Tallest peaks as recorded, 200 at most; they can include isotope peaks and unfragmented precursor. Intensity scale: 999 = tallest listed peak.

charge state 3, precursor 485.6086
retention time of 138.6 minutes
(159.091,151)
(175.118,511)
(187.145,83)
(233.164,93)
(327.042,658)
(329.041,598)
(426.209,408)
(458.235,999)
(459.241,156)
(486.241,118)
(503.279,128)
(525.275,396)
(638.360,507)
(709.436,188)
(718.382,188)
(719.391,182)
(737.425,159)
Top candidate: RPGDVLVFLPGER
Estimated probability: 0.99
Mods: none | Theoretical neutral mass: 1453.8041 Da | Mass error: -0.1 ppm | Bonds covered: 6 of 12 | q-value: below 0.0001 | From protein: RNA helicase (PA3297, Q9HYU6) | Location: 296-308 | Protein's organism: Pseudomonas aeruginosa | Observed mass: 1453.804 Da | Order not shown by the fragments: R1-D4, F8-L9, P10-E12
Explained peaks: 175.118 y_1, 426.209 b_4, 458.235 y_4, 459.241 y_4 M+1, 525.275 b_5, 638.360 b_6, 709.436 a_7, 718.382 y_6, 737.425 b_7

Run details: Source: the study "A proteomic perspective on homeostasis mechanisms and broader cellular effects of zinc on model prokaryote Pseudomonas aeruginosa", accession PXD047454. The origin of the sample is Pseudomonas aeruginosa PAO1. The sample: material: cells; medium: M9 minimal medium; time: 16 h (mid-log phase). For digestion, trypsin was used. Analysis was carried out on Q Exactive.